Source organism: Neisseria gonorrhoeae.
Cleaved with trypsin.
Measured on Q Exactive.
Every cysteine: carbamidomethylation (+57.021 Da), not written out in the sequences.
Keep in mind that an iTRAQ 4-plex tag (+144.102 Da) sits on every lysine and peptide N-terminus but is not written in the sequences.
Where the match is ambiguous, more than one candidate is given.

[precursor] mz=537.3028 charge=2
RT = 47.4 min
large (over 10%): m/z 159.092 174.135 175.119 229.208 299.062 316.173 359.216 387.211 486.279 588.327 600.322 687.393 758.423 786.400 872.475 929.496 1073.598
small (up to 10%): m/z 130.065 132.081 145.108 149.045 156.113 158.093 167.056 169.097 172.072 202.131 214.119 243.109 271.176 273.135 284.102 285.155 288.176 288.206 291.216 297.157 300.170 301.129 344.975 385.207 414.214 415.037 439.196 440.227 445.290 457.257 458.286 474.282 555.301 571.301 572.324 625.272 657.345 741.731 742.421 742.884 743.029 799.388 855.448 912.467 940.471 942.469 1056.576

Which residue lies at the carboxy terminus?
R, that is, arginine.

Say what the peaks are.
145.11  intact tag
158.09  y1-NH3
159.09  imm. W
174.14  a1
175.12  y1
202.13  b1
214.12  internal VN
271.18  y2-NH3
273.14  internal NW-CO
285.16  internal NAV
288.18  a2
288.21  y2
300.17  internal WI
301.13  internal NW
316.17  b2
359.22  a3
387.21  b3
414.21  internal NWI
457.26  y3-NH3
458.29  a4
474.28  y3
486.28  b4
571.30  y4-NH3
572.32  a5
588.33  y4
600.32  b5
687.39  y5
758.42  y6
786.40  b6
855.45  y7-NH3
872.48  y7
1073.60  parent

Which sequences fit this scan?
GNAVNWIR
Confidence in the match: firm, 99%
Close rivals: none close